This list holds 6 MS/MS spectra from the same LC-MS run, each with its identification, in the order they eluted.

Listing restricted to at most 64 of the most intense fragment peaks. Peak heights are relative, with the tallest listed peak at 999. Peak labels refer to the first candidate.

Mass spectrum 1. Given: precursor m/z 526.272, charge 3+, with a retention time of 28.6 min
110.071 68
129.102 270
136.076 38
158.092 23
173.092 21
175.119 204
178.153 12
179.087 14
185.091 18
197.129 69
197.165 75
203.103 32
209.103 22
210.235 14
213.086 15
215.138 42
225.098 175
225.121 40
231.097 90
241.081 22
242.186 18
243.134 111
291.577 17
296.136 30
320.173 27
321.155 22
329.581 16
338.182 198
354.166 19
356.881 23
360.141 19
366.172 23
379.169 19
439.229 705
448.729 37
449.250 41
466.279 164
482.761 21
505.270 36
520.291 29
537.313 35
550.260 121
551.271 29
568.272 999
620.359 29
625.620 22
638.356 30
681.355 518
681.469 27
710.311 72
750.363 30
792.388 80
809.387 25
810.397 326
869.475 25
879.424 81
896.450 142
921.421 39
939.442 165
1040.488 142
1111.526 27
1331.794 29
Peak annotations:
110.071 → immonium H
136.076 → immonium Y
158.092 → y1-NH3
173.092 → internal-AT
175.119 → y1
203.103 → internal-TE-CO
209.103 → internal-HA
213.086 → internal-TE-H2O
215.138 → internal-EL-CO
225.098 → internal-SH
225.121 → internal-EL-H2O
231.097 → internal-TE
242.186 → b2
243.134 → internal-EL
296.136 → internal-SHA
320.173 → y2-H2O
321.155 → y2-NH3
338.182 → y2
360.141 → internal-TEE
439.229 → y3
448.729 → b8^2
449.250 → b4-NH3
466.279 → b4
505.270 → b9^2
520.291 → b5-NH3
537.313 → b5
550.260 → y4-H2O
568.272 → y4
638.356 → b6
681.355 → y5
792.388 → y6-H2O
810.397 → y6
879.424 → b8-NH3
896.450 → b8
939.442 → y7
1040.488 → y8
1111.526 → y9
Peptide: KISHATEELETYR (0.99)

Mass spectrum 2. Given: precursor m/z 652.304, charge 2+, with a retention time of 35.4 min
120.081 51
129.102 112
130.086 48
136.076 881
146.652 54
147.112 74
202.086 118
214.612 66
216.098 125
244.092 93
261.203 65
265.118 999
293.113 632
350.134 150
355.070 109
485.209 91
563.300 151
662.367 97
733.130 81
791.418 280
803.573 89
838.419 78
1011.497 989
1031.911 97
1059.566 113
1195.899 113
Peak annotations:
129.102 → y1-H2O
130.086 → y1-NH3
136.076 → immonium Y
147.112 → y1
265.118 → a2
293.113 → b2
350.134 → b3
563.300 → y5
662.367 → y6
791.418 → y7
1011.497 → y9
Peptide: YEGYEVESSLK (0.99)

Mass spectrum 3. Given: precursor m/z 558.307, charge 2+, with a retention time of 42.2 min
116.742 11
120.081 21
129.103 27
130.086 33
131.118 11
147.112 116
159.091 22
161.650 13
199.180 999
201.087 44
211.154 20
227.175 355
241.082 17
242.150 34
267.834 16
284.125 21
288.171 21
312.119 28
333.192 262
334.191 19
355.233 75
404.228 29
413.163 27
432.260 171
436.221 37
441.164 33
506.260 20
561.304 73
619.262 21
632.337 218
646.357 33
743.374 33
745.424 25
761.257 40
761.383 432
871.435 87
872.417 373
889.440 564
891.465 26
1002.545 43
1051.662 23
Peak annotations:
129.103 → y1-H2O
130.086 → y1-NH3
147.112 → y1
159.091 → immonium W
199.180 → a2
201.087 → internal-EA
227.175 → b2
242.150 → internal-LQ
333.192 → y2
355.233 → b3
432.260 → y3
436.221 → y7-H2O^2
561.304 → y4
632.337 → y5
743.374 → y6-H2O
761.383 → y6
871.435 → y7-H2O
872.417 → y7-NH3
889.440 → y7
Peptide: LLQEAEVWK (0.99)

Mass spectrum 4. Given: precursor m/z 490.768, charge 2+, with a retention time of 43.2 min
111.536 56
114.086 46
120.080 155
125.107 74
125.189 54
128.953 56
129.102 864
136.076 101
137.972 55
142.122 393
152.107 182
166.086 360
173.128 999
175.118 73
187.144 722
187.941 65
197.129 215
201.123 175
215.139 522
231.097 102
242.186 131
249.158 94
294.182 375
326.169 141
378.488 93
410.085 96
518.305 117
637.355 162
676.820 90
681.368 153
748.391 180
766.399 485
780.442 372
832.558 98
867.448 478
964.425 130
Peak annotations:
120.080 → immonium F
166.086 → y1
187.144 → a2
197.129 → b2-H2O
215.139 → b2
231.097 → internal-TE
242.186 → internal-LK
294.182 → y2
326.169 → b3-H2O
637.355 → y5
748.391 → y6-H2O
766.399 → y6
867.448 → y7
Peptide: LTETELKF (0.99)

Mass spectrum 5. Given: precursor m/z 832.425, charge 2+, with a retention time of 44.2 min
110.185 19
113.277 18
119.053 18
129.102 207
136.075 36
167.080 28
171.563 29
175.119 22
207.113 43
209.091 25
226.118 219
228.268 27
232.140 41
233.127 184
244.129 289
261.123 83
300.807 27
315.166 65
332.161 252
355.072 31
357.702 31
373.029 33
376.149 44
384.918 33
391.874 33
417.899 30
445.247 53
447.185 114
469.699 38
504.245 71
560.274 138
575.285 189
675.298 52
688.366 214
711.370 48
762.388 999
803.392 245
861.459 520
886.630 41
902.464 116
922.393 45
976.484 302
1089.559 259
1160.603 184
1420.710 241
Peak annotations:
136.075 → immonium Y
175.119 → y1
226.118 → b2-H2O
232.140 → y2
233.127 → internal-PY-CO
244.129 → b2
261.123 → internal-PY
332.161 → internal-PYA
376.149 → internal-DPY
445.247 → internal-PYAL
447.185 → internal-DPYA
504.245 → b4
560.274 → internal-PYALD
575.285 → b5
688.366 → b6
762.388 → y7
803.392 → b7
861.459 → y8
902.464 → b8
976.484 → y9
1089.559 → y10
1160.603 → y11
1420.710 → y13
Peptide: KDPYALDVPNTAFGR (0.99)

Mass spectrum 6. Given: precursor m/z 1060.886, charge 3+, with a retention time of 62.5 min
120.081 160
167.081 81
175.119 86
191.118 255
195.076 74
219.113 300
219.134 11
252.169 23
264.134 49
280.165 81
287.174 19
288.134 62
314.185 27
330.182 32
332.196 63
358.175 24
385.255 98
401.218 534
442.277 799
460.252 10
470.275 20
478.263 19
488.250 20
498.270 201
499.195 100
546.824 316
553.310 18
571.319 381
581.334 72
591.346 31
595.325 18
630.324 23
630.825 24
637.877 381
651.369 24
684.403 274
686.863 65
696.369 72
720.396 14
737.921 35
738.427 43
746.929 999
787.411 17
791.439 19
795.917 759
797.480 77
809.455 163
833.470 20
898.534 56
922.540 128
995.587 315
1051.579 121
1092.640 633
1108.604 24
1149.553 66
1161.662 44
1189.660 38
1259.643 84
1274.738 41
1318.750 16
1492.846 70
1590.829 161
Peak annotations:
175.119 → y1
358.175 → internal-YPP
385.255 → y3
442.277 → y4
546.824 → y10^2
553.310 → y5-H2O
571.319 → y5
651.369 → internal-PPTLLE
684.403 → y6
797.480 → y7
833.470 → y15-NH3^2
898.534 → y8
995.587 → y9
1092.640 → y10
1590.829 → parent^2
Peptide: (+42.01)-PYGPSPLGWPSSETRASLYPPTLLEGPLR (0.90)

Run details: Organism of origin: Homo sapiens. Fragmentation: HCD.